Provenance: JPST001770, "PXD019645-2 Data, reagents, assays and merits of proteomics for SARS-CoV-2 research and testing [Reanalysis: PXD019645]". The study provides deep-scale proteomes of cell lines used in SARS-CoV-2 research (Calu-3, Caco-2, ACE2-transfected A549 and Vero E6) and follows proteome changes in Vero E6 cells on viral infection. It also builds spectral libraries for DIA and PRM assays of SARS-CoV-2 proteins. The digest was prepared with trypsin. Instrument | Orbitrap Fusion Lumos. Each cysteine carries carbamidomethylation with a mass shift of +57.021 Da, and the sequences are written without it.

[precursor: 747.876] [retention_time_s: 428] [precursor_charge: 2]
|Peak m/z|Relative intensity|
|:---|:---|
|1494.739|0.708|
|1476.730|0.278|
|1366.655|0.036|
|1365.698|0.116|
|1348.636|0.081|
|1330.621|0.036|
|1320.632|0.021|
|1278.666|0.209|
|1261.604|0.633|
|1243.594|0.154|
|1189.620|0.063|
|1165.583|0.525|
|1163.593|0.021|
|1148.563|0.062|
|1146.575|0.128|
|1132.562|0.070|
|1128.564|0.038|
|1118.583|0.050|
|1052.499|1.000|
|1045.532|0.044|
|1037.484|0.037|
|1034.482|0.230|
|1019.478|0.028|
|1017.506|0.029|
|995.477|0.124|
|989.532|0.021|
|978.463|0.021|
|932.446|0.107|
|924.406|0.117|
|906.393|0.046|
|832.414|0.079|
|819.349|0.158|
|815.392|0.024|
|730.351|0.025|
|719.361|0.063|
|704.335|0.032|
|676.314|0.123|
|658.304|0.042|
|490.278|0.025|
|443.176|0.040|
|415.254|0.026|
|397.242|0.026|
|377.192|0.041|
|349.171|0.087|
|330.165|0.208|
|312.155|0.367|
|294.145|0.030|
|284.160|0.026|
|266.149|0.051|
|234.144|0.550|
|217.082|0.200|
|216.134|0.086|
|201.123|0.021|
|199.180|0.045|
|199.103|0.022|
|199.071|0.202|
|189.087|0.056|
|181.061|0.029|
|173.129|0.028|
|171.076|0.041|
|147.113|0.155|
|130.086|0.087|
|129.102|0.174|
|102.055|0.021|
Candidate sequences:
1) ESLIGYRPTEDSK (prob. 99%)
Chemical formula: C64H103N17O24
Share of listed intensity explained: 82%
Bonds covered: 10 of 12
Neutral mass: 1493.737 Da
Identified fragments:
102.055 → a1
129.102 → y1-H2O
130.086 → y1-NH3
147.113 → y1
173.129 → internal-SL-CO
189.087 → a2
199.071 → b2-H2O
201.123 → internal-SL
216.134 → y2-H2O
217.082 → b2
234.144 → y2
312.155 → b3-H2O
330.165 → b3
349.171 → y3
377.192 → internal-GYR
443.176 → internal-PTED
490.278 → internal-IGYR
658.304 → y6-H2O
676.314 → y6
815.392 → y7-NH3
832.414 → y7
995.477 → y8
1034.482 → y9-H2O
1052.499 → y9
1118.583 → a10
1128.564 → b10-H2O
1146.575 → b10
1148.563 → y10-NH3
1165.583 → y10
1243.594 → b11-H2O
1261.604 → b11
1278.666 → y11
1320.632 → a12
1330.621 → b12-H2O
1348.636 → b12
1365.698 → y12
1494.739 → precursor